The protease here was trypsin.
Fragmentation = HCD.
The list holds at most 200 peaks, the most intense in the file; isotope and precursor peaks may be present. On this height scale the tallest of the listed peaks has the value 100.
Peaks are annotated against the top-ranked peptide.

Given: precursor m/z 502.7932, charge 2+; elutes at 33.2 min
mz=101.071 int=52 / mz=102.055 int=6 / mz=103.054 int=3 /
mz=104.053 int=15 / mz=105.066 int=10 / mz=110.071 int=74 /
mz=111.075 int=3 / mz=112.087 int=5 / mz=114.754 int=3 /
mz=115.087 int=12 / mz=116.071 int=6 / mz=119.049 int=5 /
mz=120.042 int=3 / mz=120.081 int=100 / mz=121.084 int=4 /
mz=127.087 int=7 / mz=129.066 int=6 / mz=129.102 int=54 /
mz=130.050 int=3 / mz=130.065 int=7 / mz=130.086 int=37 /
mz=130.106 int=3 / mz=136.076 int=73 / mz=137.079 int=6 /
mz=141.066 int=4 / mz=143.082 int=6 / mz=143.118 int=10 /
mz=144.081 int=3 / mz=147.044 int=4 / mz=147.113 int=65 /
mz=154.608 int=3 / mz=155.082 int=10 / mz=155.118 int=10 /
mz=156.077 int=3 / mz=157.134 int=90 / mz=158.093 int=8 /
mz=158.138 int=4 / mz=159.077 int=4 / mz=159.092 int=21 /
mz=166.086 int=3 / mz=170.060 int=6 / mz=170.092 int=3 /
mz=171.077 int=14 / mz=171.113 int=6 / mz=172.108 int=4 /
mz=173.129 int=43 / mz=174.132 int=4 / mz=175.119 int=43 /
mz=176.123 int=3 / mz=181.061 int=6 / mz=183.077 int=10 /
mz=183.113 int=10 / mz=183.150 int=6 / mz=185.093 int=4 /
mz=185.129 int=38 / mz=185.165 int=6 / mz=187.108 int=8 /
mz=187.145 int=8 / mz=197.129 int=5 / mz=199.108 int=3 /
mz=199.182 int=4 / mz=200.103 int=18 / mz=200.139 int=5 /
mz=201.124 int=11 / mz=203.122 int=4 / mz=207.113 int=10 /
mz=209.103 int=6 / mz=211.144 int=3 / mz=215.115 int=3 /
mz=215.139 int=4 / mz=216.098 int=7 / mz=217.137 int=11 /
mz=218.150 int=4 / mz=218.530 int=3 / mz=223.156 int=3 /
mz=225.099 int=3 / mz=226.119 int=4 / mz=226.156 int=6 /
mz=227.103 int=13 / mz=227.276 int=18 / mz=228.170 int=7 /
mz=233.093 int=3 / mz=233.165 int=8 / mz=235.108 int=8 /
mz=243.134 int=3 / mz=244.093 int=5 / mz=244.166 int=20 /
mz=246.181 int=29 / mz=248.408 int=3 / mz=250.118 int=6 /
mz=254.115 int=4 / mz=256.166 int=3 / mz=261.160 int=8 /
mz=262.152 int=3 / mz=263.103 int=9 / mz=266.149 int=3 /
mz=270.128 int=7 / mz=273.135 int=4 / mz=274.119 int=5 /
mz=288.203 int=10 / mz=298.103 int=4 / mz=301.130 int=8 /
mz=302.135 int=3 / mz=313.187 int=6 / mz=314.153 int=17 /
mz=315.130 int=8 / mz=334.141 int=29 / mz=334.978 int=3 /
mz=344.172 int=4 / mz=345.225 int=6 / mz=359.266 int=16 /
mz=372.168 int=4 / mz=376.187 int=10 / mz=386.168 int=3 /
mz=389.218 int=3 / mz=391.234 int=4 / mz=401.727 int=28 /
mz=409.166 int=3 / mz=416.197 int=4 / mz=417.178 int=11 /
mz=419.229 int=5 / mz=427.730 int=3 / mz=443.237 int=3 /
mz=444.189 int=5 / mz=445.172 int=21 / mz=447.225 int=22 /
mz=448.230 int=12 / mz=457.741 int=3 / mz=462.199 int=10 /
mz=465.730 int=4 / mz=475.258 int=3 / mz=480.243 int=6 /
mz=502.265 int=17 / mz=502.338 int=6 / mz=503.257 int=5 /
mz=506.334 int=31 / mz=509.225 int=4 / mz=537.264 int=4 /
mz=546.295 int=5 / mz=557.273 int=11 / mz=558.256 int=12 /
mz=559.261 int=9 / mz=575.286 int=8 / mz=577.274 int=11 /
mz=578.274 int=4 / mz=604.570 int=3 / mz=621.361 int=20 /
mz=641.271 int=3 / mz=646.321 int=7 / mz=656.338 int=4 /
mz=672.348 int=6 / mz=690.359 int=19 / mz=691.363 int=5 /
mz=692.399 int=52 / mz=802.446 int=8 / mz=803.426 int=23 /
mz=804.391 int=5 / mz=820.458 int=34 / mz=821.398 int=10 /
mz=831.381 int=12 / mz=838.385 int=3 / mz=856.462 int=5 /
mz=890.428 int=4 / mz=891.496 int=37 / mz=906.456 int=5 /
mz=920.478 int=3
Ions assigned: Imm-Q at 101.071; Imm-F at 120.081; Imm-F isotope at 121.084; y1-H2O at 129.102; y1-NH3 at 130.086; y1 at 147.113; a2 at 157.134; a2 isotope at 158.138; b2 at 185.129; y2-H2O at 228.170; y2 at 246.181; b3 at 313.187; int(QAD) at 315.130; int(ADF) at 334.141; y3 at 359.266; int(DFL) at 376.187; int(AQAD) at 386.168; y7-H2O++ at 401.727; int(ADFL) at 447.225; int(ADFL) isotope at 448.230; int(QADF) at 462.199; int(DFLV) at 475.258; y4 at 506.334; y5 at 621.361; b6 at 646.321; y6 at 692.399; y7-H2O at 802.446; y7-NH3 at 803.426; y7 at 820.458; y8 at 891.496
Interpretation: LAQADFLVK (99%)
Modified residues: none; Calculated mass: 1003.5702 Da; Share of listed intensity explained: 44%; Backbone bonds with an ion: 8 of 8; Measured neutral mass: 1003.572 Da; Cleavage: one end was not made by the enzyme